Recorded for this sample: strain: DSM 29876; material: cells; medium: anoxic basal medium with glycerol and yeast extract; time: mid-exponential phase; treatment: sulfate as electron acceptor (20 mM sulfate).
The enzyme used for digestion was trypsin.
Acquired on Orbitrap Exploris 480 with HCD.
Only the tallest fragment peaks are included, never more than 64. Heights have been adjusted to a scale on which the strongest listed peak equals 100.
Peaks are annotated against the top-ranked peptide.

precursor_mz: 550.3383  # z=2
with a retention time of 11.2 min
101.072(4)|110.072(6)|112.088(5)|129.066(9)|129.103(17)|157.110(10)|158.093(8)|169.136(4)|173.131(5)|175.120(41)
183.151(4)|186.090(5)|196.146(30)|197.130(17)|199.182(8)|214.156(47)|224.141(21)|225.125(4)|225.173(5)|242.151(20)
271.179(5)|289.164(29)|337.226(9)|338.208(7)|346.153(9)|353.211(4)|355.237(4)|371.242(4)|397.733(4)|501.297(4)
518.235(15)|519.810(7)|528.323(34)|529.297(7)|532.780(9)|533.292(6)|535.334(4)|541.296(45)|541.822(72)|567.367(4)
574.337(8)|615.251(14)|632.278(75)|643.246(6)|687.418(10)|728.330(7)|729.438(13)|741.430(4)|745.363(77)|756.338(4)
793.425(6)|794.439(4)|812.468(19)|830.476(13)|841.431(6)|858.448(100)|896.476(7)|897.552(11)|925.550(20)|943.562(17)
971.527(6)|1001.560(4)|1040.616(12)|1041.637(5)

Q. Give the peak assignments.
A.
| m/z | ion |
|---|---|
| 541.82 | prec-NH3++ |
| 175.12 | y1 |
| 925.55 | b9 |
| 812.47 | b8 |
| 943.56 | y9 |
| 830.48 | y8 |
| 897.55 | a9 |
| 157.11 | y1-H2O |
| 158.09 | y1-NH3 |
| 112.09 | imm. R-NH3 |
| 271.18 | y2-NH3 |
| 397.73 | b8-H2O++ |
| 567.37 | b5 |
| 741.43 | b7 |
| 371.24 | b3 |

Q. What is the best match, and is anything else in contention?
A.
1. RITPVSSALR (secure)

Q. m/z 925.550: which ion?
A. Peak m/z 925.550 -> b9: the first 9 residues (RITPVSSAL), charge 1+.

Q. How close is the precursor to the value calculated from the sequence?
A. With a calculated m/z of 550.3327, the error comes to +10.1 ppm.

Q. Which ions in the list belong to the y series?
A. y1, y8 and y9.